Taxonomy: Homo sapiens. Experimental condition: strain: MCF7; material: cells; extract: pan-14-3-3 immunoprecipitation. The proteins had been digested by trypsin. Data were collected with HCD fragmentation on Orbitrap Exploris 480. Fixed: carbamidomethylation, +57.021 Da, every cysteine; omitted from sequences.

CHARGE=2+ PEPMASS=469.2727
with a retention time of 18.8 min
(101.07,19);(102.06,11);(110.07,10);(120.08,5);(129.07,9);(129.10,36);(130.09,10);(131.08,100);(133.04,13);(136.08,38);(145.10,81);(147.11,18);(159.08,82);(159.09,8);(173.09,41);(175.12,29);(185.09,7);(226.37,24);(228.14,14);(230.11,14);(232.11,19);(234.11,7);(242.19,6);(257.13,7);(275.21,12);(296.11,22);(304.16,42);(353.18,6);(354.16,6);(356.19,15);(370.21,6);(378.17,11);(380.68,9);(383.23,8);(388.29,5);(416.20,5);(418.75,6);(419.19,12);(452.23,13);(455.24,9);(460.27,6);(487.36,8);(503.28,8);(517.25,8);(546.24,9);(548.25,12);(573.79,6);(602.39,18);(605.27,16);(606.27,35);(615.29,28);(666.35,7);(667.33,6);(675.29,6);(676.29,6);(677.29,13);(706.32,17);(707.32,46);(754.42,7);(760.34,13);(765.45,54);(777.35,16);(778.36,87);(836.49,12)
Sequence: TAYDVLKK
Est. probability: 0.99
Close rivals: none in contention
PTMs: none
Monoisotopic mass: 936.5280 Da
Bonds covered: 7 of 7
Residues whose order the peaks leave open: none
Marked peaks: 129.10 y1-H2O, 130.09 y1-NH3, 136.08 immonium Y, 145.10 a2, 147.11 y1, 173.09 b2, 275.21 y2, 378.17 int(YDV), 383.23 y6^2, 388.29 y3, 418.75 y7^2, 460.27 prec-H2O^2, 487.36 y4, 602.39 y5, 765.45 y6, 836.49 y7
Probable second peptide in the scan: SAATWDER, charge 2, m/z 468.22; its peaks: 159.08 b2, 175.12 y1, 230.11 b3, 304.16 y2, 419.19 y3, 605.27 y4, 706.32 y5, 777.35 y6